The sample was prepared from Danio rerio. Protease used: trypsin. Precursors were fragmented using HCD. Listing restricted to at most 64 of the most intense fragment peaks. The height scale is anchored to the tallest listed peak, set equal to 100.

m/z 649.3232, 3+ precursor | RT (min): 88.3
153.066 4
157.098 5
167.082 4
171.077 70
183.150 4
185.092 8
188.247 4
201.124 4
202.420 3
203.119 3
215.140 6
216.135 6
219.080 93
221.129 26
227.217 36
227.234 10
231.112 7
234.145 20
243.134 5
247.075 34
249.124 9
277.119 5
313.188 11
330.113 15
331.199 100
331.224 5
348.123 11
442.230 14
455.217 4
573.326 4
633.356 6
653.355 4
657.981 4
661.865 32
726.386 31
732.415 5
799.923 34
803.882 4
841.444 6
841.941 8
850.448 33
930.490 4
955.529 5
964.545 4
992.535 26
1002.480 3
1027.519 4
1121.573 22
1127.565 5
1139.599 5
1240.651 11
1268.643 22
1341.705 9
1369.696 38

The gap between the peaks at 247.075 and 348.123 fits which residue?
Taking the difference yields 101.048, in agreement with threonine (T), residue mass 101.048.

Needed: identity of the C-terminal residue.
Residue: lysine (K).

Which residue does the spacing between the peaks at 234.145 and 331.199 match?
The peaks are 97.054 apart, matching proline (P) with residue mass 97.053.

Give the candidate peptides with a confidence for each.
DMTFEGGPRPWVLEPSK (confidence 99%)

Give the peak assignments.
157.10 y3-H2O^2
167.08 internal PS-H2O
185.09 internal PS
215.14 internal LE-CO
216.14 y2-H2O
219.08 a2
221.13 internal TF-CO
231.11 internal TF-H2O
234.15 y2
243.13 internal LE
247.08 b2
249.12 internal TF
277.12 internal FE
313.19 y3-H2O
330.11 b3-H2O
331.20 y3
348.12 b3
442.23 y4-H2O
573.33 y5
633.36 y11^2
653.36 y12-NH3^2
661.87 y12^2
726.39 y13^2
799.92 y14^2
841.44 y7-NH3
841.94 y15-NH3^2
850.45 y15^2
955.53 y8

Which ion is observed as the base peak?
m/z 331.199 corresponds to y3, i.e. the last 3 residues (PSK), charge 1+.

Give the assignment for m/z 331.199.
It is y3 at m/z 331.199: the last 3 residues (PSK), charge 1+.

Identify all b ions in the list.
b2 and b3.

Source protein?
Nuclear pore membrane glycoprotein 210 (nup210, F1QC46), residues 653 to 669.